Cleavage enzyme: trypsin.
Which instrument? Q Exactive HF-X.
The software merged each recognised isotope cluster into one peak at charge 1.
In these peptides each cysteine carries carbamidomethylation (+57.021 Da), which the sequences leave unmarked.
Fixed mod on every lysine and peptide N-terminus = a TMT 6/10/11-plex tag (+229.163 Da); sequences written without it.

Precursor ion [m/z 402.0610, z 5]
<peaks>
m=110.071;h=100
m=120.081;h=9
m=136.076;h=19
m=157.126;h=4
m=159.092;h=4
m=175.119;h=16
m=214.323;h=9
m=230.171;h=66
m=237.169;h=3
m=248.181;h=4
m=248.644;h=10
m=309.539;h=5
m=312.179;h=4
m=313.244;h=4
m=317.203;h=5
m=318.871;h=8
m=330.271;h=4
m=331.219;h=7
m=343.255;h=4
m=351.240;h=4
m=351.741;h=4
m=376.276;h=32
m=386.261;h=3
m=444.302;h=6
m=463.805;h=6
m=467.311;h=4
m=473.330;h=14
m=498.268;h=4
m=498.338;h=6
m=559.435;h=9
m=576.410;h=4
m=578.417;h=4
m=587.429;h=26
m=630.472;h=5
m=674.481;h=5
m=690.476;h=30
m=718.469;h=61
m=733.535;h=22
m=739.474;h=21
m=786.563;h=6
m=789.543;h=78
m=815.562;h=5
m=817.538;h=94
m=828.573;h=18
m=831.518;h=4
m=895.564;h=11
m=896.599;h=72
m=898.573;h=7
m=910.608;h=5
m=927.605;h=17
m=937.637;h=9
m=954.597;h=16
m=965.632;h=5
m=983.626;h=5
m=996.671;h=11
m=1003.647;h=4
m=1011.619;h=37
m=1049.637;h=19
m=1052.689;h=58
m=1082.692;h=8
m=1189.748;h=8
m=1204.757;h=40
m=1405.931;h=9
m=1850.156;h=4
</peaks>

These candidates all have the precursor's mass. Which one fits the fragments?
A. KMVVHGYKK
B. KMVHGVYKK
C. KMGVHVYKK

B, sequence KMVHGVYKK. Matched b and y ions per candidate: 7 for A, 12 for B and 7 for C.

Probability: 0.99
Labelled peaks: 376.276 y1, 733.535 y2, 896.599 y3, 498.338 y4++, 1052.689 y5, 1189.748 y6, 587.429 b1, 718.469 b2, 817.538 b3, 954.597 b4, 318.871 b4+++, 1011.619 b5, 559.435 a1, 690.476 a2, 789.543 a3, 983.626 a5, 1003.647 parent++, 110.071 H immonium, 136.076 Y immonium, 230.171 cleaved tag